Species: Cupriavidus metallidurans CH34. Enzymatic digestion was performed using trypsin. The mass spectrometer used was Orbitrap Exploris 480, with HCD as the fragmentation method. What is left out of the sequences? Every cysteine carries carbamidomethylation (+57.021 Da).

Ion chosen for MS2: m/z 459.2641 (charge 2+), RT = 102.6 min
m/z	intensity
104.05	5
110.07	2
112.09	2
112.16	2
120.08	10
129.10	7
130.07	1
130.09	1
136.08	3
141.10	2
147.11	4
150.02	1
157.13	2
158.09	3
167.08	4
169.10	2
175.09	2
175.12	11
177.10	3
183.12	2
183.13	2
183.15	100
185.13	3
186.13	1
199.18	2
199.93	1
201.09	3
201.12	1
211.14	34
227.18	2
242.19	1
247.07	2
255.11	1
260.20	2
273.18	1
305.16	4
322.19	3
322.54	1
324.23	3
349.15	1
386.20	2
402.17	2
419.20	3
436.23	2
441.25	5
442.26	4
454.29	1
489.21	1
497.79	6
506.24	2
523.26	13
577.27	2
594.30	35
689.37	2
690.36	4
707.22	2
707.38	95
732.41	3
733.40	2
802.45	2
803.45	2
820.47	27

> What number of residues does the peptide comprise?
8 amino acid residues.

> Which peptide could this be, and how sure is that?
PILASNFR
Conf.: 99%

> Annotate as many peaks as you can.
175.12 is y(1), 322.19 is y(2), 436.23 is y(3), 523.26 is y(4), 594.30 is y(5), 707.38 is y(6), 820.47 is y(7), 211.14 is b(2), 324.23 is b(3), 158.09 is y(1)-NH3, 305.16 is y(2)-NH3, 419.20 is y(3)-NH3, 506.24 is y(4)-NH3, 577.27 is y(5)-NH3, 689.37 is y(6)-H2O, 690.36 is y(6)-NH3, 802.45 is y(7)-H2O, 803.45 is y(7)-NH3, 183.15 is a(2), 157.13 is int LA-CO, 185.13 is int LA, 199.18 is int IL-CO, 227.18 is int IL, 386.20 is int LASN, 112.09 is imm R-NH3, 120.08 is imm F

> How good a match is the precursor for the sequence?
A theoretical m/z of 459.2638 puts the error at +0.6 ppm.